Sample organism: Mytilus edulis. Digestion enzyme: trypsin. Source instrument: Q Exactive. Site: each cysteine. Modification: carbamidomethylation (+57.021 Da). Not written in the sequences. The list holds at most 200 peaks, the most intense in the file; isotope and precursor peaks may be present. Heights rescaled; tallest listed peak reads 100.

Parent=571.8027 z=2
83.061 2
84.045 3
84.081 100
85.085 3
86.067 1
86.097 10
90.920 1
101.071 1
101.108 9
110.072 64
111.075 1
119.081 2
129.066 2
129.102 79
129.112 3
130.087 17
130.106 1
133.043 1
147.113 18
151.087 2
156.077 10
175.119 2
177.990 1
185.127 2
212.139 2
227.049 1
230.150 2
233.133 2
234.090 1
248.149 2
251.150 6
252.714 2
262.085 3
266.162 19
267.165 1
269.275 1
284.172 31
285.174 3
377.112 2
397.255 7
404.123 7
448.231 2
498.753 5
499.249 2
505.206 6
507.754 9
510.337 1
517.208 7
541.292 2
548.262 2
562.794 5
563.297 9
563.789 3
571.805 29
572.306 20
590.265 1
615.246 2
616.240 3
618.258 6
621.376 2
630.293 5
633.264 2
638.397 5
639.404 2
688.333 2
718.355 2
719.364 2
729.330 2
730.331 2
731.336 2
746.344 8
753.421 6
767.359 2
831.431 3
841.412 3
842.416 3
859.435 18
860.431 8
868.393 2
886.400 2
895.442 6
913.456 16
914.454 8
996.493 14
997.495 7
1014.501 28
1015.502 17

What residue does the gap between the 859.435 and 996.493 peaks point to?
Here the gap is 137.058, a match for histidine (H) with its residue mass of 137.059.

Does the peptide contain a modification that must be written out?
No, none to report.

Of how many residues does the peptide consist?
The peptide is 9 residues long.

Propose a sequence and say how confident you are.
KTCDQLLHK
Match probability: 99%

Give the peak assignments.
84.045 is imm(Q-NH3) | 84.081 is imm(K-NH3) | 85.085 is imm(K-NH3) 13C | 86.097 is imm(L/I) | 101.071 is imm(Q) | 101.108 is a_1 | 110.072 is imm(H) | 111.075 is imm(H) 13C | 129.102 is y_1-H2O | 130.087 is y_1-NH3 | 130.106 is y_1-H2O 13C | 133.043 is imm(C(cam)) | 147.113 is y_1 | 212.139 is b_2-H2O | 230.150 is b_2 | 234.090 is internal TC-CO | 251.150 is internal LH | 262.085 is internal TC | 266.162 is y_2-H2O | 267.165 is y_2-H2O 13C | 284.172 is y_2 | 285.174 is y_2 13C | 377.112 is internal TCD | 397.255 is y_3 | 404.123 is internal CDQ | 448.231 is y_7-H2O++ | 498.753 is b_8++ | 505.206 is b_4 | 507.754 is y_8++ | 510.337 is y_4 | 517.208 is internal CDQL | 562.794 is parent-H2O++ | 563.297 is parent-NH3++ | 571.805 is parent++ | 572.306 is parent++ 13C | 615.246 is b_5-H2O | 616.240 is b_5-NH3 | 621.376 is y_5-NH3 | 633.264 is b_5 | 638.397 is y_5 | 639.404 is y_5 13C | 718.355 is a_6 | 719.364 is a_6 13C | 729.330 is b_6-NH3 | 730.331 is b_6-NH3 13C | 731.336 is b_6-NH3 13C2 | 746.344 is b_6 | 753.421 is y_6 | 841.412 is b_7-H2O | 842.416 is b_7-H2O 13C | 859.435 is b_7 | 860.431 is b_7 13C | 895.442 is y_7-H2O | 913.456 is y_7 | 914.454 is y_7 13C | 996.493 is b_8 | 997.495 is b_8 13C | 1014.501 is y_8 | 1015.502 is y_8 13C

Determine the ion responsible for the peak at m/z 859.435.
At m/z 859.435: b_7, corresponding to the first 7 residues (KTCDQLL), charge 1+.

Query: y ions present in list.
y1, y2, y3, y4, y5, y6, y7 and y8.

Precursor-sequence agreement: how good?
The computed m/z is 571.8030; the error is therefore -0.5 ppm.